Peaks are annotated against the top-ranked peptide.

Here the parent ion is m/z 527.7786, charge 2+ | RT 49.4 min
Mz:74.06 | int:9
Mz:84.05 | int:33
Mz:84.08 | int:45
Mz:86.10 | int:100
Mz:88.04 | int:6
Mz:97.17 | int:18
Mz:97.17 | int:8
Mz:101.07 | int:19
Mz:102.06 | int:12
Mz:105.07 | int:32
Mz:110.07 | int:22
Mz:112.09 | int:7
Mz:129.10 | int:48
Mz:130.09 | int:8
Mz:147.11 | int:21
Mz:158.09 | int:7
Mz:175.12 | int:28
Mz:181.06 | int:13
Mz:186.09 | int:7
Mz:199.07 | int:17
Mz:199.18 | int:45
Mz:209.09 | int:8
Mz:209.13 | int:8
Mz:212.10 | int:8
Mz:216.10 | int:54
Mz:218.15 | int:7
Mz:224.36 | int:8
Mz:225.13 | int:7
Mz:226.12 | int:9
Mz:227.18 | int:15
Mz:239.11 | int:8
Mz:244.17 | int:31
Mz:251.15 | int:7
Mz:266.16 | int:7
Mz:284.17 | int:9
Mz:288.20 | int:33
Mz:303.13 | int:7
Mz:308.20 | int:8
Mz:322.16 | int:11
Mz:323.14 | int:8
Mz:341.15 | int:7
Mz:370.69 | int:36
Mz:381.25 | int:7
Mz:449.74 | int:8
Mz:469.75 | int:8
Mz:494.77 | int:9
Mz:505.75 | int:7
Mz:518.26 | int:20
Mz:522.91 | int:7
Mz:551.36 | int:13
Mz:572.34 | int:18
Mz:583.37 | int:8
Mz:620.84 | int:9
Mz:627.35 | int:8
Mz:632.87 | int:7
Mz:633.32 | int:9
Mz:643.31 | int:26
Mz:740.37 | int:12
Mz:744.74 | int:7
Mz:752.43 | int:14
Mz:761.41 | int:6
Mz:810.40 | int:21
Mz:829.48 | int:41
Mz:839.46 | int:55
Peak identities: y1 +K at 147.11; y2 +P at 244.17; y5 +PPI at 551.36; y8 +GGS at 752.43; y9 +S at 839.46; b2 +SQ at 216.10; b3 +S at 303.13; y1-H2O at 129.10; y1-NH3 at 130.09; b2-NH3 at 199.07; PPI internal at 308.20; imm(Q-NH3) at 84.05; imm(K-NH3) at 84.08; imm(L/I) at 86.10; imm(Q) at 101.07
Proposed peptide: SQSGGSPPIPK 0.99
Modified residues: none; Chemical formula: C45H75N13O16; Precursor mass error: -2.7 ppm; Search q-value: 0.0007; Species: Drosophila melanogaster; Neutral mass: 1053.543 Da

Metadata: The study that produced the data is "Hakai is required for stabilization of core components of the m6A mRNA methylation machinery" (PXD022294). The sample is from Drosophila melanogaster. The peptides result from digestion with trypsin. MS instrument: Q Exactive Plus | fragmentation: HCD.